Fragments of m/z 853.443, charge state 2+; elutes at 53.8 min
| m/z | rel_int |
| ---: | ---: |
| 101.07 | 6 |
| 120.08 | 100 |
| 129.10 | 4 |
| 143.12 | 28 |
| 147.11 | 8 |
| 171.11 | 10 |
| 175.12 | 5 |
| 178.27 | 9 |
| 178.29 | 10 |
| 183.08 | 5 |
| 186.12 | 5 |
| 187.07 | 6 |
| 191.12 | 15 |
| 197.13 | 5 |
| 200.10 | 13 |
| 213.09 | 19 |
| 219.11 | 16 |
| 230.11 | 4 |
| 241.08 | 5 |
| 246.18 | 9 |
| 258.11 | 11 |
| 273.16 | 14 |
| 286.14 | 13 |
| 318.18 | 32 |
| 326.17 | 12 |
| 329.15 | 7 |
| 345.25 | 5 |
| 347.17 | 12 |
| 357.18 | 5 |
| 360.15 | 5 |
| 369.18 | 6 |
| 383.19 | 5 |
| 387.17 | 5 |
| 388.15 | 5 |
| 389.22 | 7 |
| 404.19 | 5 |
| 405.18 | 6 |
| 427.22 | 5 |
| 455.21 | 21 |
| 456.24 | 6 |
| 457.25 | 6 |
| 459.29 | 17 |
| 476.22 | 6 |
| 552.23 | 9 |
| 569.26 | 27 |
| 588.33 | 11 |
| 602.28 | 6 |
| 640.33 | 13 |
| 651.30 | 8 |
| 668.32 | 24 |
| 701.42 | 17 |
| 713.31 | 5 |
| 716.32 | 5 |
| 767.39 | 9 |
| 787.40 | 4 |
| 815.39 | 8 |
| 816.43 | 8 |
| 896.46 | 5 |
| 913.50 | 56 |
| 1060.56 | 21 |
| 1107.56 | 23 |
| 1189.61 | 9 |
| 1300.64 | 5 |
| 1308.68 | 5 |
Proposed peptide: GIFAQEFPDLENVVK
Chance of being right: 0.99
PTMs: none | Chemical formula: C79H120N18O24 | Backbone bonds with an ion: 12 of 14 | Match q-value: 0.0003 | From protein: Deoxyribonuclease-2-alpha (DNASE2, O00115) | Residues: 188-202 | Cleavage: one end was not made by the enzyme | Order not fixed by the main ion series: G1-I2, P8-D9
Ion assignments:
120.08,imm(F)
913.50,y8
318.18,b3
143.12,a2
569.26,int(PDLEN)
668.32,int(PDLENV)
1060.56,y9
455.21,int(PDLE)
213.09,int(PD)
459.29,y4
701.42,y6
219.11,int(FA)
191.12,int(FA-CO)
200.10,int(AQ)
326.17,int(PDL)
347.17,int(FAQ)
258.11,int(QE)
588.33,y5
171.11,b2
1189.61,y10
246.18,y2
147.11,y1
329.15,int(AQE)
389.22,b4
405.18,int(QEF)
457.25,y8++
101.07,imm(Q)
896.46,y8-NH3
387.17,int(QEF-H2O)
360.15,int(FPD)
345.25,y3
357.18,int(LEN)
1300.64,y11-NH3
129.10,y1-H2O
230.11,int(QE-CO)

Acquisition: Material from Homo sapiens was analysed. Sample conditions: material: conditioned medium; strain: follower subpopulation. The proteins had been digested by trypsin. How were the spectra acquired? On Thermo Orbitrap Fusion Lumos Tribrid, using HCD.